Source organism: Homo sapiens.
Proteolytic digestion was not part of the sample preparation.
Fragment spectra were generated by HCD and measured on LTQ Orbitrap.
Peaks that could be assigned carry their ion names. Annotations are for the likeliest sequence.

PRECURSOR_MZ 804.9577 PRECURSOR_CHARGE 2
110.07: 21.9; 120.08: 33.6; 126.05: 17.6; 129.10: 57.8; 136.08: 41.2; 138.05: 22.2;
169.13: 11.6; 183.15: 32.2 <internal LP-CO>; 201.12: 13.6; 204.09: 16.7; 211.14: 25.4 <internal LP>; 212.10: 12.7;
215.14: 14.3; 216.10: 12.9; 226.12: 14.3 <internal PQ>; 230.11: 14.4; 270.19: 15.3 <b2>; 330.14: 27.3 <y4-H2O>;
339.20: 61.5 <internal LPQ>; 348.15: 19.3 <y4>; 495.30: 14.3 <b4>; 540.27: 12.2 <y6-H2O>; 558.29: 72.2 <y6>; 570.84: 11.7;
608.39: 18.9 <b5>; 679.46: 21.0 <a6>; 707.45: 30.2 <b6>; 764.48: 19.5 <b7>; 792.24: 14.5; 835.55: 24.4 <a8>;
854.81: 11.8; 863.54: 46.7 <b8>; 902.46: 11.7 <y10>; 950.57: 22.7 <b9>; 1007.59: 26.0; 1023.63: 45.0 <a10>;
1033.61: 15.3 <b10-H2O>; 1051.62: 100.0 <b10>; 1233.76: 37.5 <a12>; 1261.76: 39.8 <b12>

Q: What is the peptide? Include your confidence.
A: {"RLPQLVGVSTPLQGGS": "99%"}

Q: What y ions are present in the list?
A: y4, y6 and y10.

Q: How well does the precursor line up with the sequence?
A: Since the calculated m/z is 804.9570, the error works out to +0.8 ppm.